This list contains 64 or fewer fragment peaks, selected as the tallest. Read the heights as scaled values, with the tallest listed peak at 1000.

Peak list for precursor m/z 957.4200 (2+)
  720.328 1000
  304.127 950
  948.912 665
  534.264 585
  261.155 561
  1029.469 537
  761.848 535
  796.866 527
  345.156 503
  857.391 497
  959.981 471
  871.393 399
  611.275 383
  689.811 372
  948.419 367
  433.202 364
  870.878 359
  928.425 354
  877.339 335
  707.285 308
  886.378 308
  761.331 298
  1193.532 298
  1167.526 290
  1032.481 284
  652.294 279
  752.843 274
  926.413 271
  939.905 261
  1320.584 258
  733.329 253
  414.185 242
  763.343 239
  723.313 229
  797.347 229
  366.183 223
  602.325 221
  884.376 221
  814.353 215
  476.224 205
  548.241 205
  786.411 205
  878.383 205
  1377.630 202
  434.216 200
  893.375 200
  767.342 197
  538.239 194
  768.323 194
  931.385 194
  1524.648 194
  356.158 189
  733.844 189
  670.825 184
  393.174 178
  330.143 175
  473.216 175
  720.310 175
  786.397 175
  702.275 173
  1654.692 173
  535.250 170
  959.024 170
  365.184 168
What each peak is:
261.155: y2
304.127: b3-H2O
345.156: int(WTG)
393.174: b4
433.202: y4
652.294: y11-NH3++
720.328: y6
761.331: y14++
796.866: y15++
857.391: y7
884.376: b17++
928.425: y8
948.419: precursor-H2O++
948.912: precursor-NH3++
1029.469: y9
1320.584: y11
1377.630: y12
Sequences that fit:
#1 SSFAGSGQYTAHWTGDNK (99%)
Modifications: none | Neutral mass: 1912.825 Da

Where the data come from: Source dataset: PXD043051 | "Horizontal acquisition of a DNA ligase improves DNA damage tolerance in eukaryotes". Sample species: Adineta vaga. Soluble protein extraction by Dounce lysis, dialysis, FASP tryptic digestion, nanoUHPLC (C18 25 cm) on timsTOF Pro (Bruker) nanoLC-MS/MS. Recorded for this sample: material: whole animal soluble protein extract. The digestion used trypsin. The measurements were made on timsTOF Pro.